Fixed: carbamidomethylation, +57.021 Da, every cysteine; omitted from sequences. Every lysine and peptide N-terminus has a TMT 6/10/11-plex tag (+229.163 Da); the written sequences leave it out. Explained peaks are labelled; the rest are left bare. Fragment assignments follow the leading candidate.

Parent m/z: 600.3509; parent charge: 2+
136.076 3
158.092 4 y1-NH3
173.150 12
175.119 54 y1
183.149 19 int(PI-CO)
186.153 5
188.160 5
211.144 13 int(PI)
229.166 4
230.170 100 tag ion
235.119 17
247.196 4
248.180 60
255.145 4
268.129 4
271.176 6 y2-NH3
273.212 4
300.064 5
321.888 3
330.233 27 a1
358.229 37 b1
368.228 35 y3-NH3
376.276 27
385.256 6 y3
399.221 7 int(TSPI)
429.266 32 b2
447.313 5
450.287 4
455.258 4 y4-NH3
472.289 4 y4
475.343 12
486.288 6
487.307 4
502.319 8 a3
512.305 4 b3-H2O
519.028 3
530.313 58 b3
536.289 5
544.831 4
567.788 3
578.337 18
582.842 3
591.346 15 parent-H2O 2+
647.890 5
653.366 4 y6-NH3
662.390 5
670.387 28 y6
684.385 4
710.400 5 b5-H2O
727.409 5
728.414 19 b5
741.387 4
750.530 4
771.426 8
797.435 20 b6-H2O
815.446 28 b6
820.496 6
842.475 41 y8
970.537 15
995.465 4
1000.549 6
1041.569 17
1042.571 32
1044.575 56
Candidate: QATPTSPIR - 99%
Modified residues: only the fixed ones
Precursor mass error: -0.0 ppm
Backbone bonds with an ion: 6 of 8
Protein: Filamin-A (FLNA, P21333)
Species: Homo sapiens
Specificity: one end was not made by the enzyme
Stretches of unproven order: P4-T5, P7-I8

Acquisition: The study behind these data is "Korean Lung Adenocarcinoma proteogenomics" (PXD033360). The sample analysed here came from Homo sapiens. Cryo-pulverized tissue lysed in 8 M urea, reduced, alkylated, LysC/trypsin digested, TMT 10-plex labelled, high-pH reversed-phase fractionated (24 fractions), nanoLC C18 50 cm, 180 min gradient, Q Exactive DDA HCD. Peptides were generated by digestion with trypsin. MS/MS on Q Exactive, fragmentation by HCD.